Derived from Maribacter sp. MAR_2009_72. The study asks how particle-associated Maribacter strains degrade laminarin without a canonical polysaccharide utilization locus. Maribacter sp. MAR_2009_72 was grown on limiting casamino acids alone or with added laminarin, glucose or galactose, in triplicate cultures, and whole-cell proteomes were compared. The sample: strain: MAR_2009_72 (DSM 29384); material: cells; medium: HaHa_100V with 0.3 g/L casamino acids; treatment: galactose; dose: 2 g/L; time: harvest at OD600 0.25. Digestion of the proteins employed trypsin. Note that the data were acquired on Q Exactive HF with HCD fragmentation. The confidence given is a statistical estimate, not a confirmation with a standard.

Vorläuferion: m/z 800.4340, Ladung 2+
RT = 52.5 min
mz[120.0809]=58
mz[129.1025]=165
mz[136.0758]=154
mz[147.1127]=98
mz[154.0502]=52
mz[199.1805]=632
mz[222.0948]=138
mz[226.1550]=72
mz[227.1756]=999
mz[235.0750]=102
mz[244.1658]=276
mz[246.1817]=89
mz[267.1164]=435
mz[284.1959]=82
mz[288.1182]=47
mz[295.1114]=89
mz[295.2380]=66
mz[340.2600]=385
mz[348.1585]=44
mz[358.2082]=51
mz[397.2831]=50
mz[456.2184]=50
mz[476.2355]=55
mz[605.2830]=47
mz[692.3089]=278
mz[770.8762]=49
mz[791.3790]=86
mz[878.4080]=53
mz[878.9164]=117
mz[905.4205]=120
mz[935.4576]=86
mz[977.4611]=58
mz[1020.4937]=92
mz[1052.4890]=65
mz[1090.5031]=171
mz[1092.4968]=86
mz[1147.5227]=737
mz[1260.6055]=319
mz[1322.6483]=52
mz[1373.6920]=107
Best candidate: LIILGGQNVSEDDVK
Match probability: 99%
Monoisotopic mass: 1598.8516 Da | Mass error: +1.2 ppm | Share of listed intensity explained: 66% | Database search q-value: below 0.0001 | Precursor neutral mass: 1598.853 Da
Marked peaks:
129.1025,y1-H2O
147.1127,y1
199.1805,a2
227.1756,b2
246.1817,y2
284.1959,int ILG
340.2600,b3
397.2831,int IILG
476.2355,y4
605.2830,y5
692.3089,y6
791.3790,y7
905.4205,y8
1090.5031,y10
1147.5227,y11
1260.6055,y12
1373.6920,y13